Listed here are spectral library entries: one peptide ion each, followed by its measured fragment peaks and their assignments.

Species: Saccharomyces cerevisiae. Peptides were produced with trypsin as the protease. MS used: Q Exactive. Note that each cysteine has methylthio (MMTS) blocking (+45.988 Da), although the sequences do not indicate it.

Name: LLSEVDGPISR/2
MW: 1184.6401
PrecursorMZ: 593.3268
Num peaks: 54
84.081 11
86.097 100 L/I immonium
87.055 6
110.071 5
120.081 10
129.102 18
130.086 9
136.075 9
147.112 18
168.014 5
171.149 8
175.118 6 y1
183.112 2 int LS-H2O
187.143 7
189.087 1 int SE-CO
199.144 12
199.160 2
199.180 46 a2
200.139 1
201.123 5 int LS
211.107 2 int EV-H2O
215.138 2
217.081 8 int SE
221.127 2
227.174 17 b2
228.132 2
229.117 3 int EV
234.122 5
242.186 4
260.196 8
328.186 11
355.068 7
373.181 6
472.286 2 y4
494.267 2
529.308 25 y5
555.565 2
585.261 14
600.404 5
625.327 5
644.335 15 y6
698.345 6
740.351 2
743.399 7 y7
797.370 7
812.384 36
872.438 5 y8
897.474 15
925.468 16
959.474 29 y9
960.448 32
1010.546 6
1038.547 5
1072.557 2 y10
Match confidence: high